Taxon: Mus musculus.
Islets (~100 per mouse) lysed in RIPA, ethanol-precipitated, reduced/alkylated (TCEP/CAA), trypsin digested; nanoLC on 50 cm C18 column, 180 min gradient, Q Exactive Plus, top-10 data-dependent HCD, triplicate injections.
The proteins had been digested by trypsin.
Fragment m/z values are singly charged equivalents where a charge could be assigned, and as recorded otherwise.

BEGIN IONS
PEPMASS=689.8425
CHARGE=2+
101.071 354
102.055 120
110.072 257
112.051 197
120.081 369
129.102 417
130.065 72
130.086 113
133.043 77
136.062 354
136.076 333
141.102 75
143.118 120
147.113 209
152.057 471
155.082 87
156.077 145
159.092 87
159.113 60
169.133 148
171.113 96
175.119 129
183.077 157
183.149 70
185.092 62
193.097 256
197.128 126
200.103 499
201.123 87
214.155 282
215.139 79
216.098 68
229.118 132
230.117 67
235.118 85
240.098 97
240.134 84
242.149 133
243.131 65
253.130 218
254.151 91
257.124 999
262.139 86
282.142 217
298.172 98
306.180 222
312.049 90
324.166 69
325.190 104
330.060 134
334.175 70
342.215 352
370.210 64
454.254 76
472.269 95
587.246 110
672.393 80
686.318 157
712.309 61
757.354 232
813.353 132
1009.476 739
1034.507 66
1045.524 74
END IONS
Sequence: AQGLPVTC(+57.02)EVAPH (0.99)
Modifications: carbamidomethylation on C8 | Molecular formula: C59H95N17O19S | Calculated mass: 1377.6711 Da | Error: -0.5 ppm | Share of listed intensity explained: 42% | Cleavages seen: 8 of 12 | Organism: Mus musculus | Neutral mass: 1377.670 Da
Labelled peaks:
  257.124 b3+
  1009.476 y9+
  200.103 b2+
  101.071 immonium Q
  342.215 a4+
  110.072 immonium H
  253.130 y2+
  686.318 internal PVTC(+57.02)EV
  183.077 b2-NH3+
  156.077 y1+
  813.353 y7+
  102.055 immonium E
  587.246 internal PVTC(+57.02)E
  240.098 b3-NH3+
  235.118 y2-H2O+
  133.043 immonium C(cam)
  324.166 y3+
  370.210 b4+
  712.309 y6+